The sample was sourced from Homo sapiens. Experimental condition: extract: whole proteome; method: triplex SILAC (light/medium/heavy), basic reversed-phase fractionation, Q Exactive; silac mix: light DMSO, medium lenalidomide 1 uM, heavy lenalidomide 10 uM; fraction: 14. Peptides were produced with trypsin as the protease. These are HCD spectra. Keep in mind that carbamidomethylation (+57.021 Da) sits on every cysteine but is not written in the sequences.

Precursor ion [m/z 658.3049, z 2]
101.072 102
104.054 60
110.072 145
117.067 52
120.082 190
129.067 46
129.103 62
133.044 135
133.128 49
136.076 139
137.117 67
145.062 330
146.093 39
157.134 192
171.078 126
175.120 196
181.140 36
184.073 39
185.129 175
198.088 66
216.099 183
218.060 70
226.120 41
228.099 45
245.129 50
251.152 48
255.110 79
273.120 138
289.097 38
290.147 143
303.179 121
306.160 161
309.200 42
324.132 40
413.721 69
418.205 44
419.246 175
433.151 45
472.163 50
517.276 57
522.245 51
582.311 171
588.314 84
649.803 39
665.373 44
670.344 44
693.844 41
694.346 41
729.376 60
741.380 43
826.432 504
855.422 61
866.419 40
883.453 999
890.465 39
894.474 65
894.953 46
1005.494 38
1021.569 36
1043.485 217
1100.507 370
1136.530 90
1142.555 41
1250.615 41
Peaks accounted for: 101.072 = int. GA-CO, 104.054 = immonium M, 117.067 = a2, 120.082 = immonium F, 129.067 = int. GA, 133.044 = immonium C(cam), 136.076 = immonium Y, 145.062 = b2, 175.120 = y1, 198.088 = b3-H2O, 216.099 = b3, 218.060 = int. GC, 245.129 = int. PF, 255.110 = b4-H2O, 273.120 = b4, 289.097 = int. AGC, 306.160 = y2, 413.721 = y6++, 419.246 = y3, 433.151 = b5, 472.163 = b6-H2O, 522.245 = y8++, 582.311 = y4, 729.376 = y5, 826.432 = y6, 866.419 = y7-NH3, 883.453 = y7, 1043.485 = y8, 1100.507 = y9
Possible sequences:
#1 SGAGCGPFYLMR (near certain)
Modified residues: only the fixed ones
Mass error: +7.8 ppm
Bonds covered: 10 of 11
Organism: Homo sapiens
Precursor neutral mass: 1314.595 Da
Order not shown by the fragments: S1-G2